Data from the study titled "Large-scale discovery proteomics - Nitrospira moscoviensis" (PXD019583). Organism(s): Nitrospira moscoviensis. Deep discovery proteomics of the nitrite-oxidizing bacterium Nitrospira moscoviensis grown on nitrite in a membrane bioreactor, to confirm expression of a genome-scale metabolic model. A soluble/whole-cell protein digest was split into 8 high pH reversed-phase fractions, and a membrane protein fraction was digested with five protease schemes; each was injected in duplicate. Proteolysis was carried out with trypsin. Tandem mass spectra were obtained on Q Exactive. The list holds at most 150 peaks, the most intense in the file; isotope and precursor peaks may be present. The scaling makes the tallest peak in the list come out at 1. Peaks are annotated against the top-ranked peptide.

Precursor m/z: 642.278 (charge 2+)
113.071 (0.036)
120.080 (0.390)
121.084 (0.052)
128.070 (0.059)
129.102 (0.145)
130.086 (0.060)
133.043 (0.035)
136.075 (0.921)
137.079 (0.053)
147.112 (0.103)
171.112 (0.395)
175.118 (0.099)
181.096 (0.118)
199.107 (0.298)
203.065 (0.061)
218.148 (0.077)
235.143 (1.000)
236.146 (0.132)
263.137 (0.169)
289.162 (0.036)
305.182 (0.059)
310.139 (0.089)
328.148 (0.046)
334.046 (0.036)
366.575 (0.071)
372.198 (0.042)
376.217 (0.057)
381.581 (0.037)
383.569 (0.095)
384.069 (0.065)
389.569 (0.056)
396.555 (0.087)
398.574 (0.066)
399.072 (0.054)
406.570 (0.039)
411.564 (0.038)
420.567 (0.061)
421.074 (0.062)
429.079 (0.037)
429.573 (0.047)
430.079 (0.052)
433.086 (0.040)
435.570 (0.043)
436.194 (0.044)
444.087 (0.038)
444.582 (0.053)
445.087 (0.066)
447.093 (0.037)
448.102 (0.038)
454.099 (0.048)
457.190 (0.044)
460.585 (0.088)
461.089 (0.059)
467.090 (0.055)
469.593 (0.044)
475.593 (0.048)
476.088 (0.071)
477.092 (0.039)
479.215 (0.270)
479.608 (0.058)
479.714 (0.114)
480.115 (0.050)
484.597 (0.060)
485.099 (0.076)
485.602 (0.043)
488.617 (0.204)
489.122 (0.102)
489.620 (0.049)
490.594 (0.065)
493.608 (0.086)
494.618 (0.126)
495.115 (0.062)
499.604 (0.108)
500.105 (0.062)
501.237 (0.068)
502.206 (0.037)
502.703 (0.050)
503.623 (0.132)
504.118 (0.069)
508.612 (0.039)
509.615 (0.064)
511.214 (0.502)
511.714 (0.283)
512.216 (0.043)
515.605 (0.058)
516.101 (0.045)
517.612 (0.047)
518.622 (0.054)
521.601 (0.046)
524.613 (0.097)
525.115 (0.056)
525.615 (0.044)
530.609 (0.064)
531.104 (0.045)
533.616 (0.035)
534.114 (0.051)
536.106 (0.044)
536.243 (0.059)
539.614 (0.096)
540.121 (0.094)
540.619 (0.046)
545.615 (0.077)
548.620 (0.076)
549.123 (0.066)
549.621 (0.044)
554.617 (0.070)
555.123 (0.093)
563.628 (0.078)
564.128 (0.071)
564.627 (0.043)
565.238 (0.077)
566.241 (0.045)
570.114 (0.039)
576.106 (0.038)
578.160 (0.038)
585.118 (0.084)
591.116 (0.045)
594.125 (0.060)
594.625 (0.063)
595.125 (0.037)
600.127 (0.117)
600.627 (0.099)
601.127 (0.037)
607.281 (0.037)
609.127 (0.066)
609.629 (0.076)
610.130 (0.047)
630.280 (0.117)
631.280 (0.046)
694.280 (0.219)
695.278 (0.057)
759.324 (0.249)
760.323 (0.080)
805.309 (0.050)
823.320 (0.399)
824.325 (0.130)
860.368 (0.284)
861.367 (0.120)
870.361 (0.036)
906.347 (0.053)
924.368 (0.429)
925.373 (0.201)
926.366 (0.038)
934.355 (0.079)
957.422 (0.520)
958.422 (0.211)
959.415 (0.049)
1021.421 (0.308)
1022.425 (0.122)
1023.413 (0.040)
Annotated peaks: y1 +R = 175.118, y2 +N = 289.162, y3 +M[+15.9949] = 436.194, y4 +E = 565.238, y5 +E = 694.280, y6 +E = 823.320, y7 +T = 924.368, y8 +P = 1021.421, y8^2 = 511.214, b2 +YV = 263.137, y3-CH4SO = 372.198, y4-CH4SO = 501.237, y5-CH4SO = 630.280, y6-CH4SO = 759.324, y6-H2O = 805.309, y7-CH4SO = 860.368, y8-CH4SO = 957.422, y8-CH4SO^2 = 479.215, y8-H2O^2 = 502.206, y8-NH3^2 = 502.703, a2 = 235.143, PTE-H2O internal = 310.139, PTE internal = 328.148, PTEE internal = 457.190, Y immonium = 136.075, Y immonium iso1 = 137.079, a2 iso1 = 236.146, y8-CH4SO^2 iso1 = 479.714, y8^2 iso1 = 511.714, y8^2 iso2 = 512.216, y4 iso1 = 566.241, y5-CH4SO iso1 = 631.280, y5 iso1 = 695.278, y6-CH4SO iso1 = 760.323, y6 iso1 = 824.325, y7-CH4SO iso1 = 861.367, y7 iso1 = 925.373, y8-CH4SO iso1 = 958.422, y8 iso1 = 1022.425
Call: YVPTEEEM[+15.9949]NR
How sure: 99%
PTMs: oxidation on M8
Formula: C53H82N14O21S
Theoretical neutral mass: 1282.5500 Da
Matched intensity: 50%
Backbone bonds with an ion: 8 of 9
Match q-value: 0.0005
Taxon: Nitrospira moscoviensis
Measured neutral mass: 1282.541 Da